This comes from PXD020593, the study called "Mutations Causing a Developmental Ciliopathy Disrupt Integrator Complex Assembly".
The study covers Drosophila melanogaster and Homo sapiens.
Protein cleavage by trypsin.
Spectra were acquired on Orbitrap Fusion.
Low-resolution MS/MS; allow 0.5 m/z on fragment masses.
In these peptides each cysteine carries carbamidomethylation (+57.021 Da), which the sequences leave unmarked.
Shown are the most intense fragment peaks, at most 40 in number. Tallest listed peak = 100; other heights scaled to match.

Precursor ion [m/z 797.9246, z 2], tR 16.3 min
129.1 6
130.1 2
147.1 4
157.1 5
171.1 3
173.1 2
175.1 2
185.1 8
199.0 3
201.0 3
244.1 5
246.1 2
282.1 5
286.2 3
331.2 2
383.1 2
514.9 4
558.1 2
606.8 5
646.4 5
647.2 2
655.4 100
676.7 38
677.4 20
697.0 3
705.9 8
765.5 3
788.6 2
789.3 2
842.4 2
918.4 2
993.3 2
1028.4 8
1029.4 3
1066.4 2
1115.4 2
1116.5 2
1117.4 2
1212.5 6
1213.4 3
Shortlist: {"AITPPSPSVQQSASPK": "99%"}
Monoisotopic mass: 1593.8362 Da | Error: -1.0 ppm | Share of listed intensity explained: 64% | Protein: Polycomb group protein Psc (Psc, P35820) | Residues: 722-737 | Measured neutral mass: 1593.835 Da | Order taken from the database: A1-I2, P7-A13
Peak identities:
129.1 6 y1-18
130.1 2 n/a
147.1 4 y1
157.1 5 a2
171.1 3 n/a
173.1 2 n/a
175.1 2 n/a
185.1 8 b2
199.0 3 n/a
201.0 3 n/a
244.1 5 y2
246.1 2 n/a
282.1 5 n/a
286.2 3 b3
331.2 2 y3
383.1 2 b4
514.9 4 y10^2+
558.1 2 n/a
606.8 5 y12^2+
646.4 5 b7-18
647.2 2 b7-18 isotope
655.4 100 y13^2+
676.7 38 n/a
677.4 20 n/a
697.0 3 n/a
705.9 8 y14^2+
765.5 3 n/a
788.6 2 n/a
789.3 2 n/a
842.4 2 n/a
918.4 2 n/a
993.3 2 n/a
1028.4 8 y10
1029.4 3 y10 isotope
1066.4 2 n/a
1115.4 2 y11
1116.5 2 n/a
1117.4 2 n/a
1212.5 6 y12
1213.4 3 y12 isotope